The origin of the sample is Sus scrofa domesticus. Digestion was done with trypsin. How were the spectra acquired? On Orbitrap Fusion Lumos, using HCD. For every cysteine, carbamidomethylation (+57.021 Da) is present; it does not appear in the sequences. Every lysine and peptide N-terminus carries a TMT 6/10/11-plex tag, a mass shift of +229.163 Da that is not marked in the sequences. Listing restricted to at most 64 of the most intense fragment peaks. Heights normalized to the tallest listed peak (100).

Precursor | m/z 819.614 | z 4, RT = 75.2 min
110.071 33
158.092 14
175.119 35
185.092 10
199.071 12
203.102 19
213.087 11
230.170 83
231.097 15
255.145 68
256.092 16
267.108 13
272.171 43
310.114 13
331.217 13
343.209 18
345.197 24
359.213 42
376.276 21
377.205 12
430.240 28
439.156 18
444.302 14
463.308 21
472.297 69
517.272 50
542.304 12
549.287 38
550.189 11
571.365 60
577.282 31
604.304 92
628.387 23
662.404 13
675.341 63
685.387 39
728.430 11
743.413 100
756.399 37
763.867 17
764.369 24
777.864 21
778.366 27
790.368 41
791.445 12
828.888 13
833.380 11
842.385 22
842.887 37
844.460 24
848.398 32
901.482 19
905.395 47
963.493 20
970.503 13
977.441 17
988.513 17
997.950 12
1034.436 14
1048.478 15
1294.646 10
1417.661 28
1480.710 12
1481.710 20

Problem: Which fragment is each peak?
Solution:
* 743.41 = b5
* 604.30 = y6
* 230.17 = intact tag
* 472.30 = b2
* 255.15 = y2-17
* 675.34 = y7
* 571.37 = b3
* 517.27 = y5
* 905.40 = y9
* 272.17 = y2
* 359.21 = b1
* 790.37 = y8
* 842.89 = b14(2+) isotope
* 175.12 = y1
* 110.07 = H immonium
* 430.24 = y4
* 1417.66 = b12
* 778.37 = b13(2+) isotope
* 844.46 = b6
* 628.39 = b4
* 842.39 = b14(2+)
* 777.86 = b13(2+)
* 203.10 = int. ET-28
* 901.48 = b7
* 439.16 = int. EGDH
* 343.21 = y3
* 988.51 = b8
* 231.10 = int. ET
* 444.30 = a2
* 158.09 = y1-17
* 1034.44 = y10
* 310.11 = int. GDH
* 267.11 = int. HE
* 331.22 = a1
* 970.50 = b8-18
* 997.95 = b18-17(2+)
* 213.09 = int. ET-18
* 833.38 = b14-18(2+)
* 185.09 = int. PS

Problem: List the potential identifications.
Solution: ELVGDTGSQEGDHEPSGSETEDDASSSAPR (high, 99%)

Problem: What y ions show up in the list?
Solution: y1, y2, y3, y4, y5, y6, y7, y8, y9 and y10.

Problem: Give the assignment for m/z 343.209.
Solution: The peak at m/z 343.209 comes from y3, that is, the last 3 residues (APR), charge 1+.

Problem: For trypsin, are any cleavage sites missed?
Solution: No, none.

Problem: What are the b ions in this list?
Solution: b1, b2, b3, b4, b5, b6, b7, b8, b12, b13 and b14.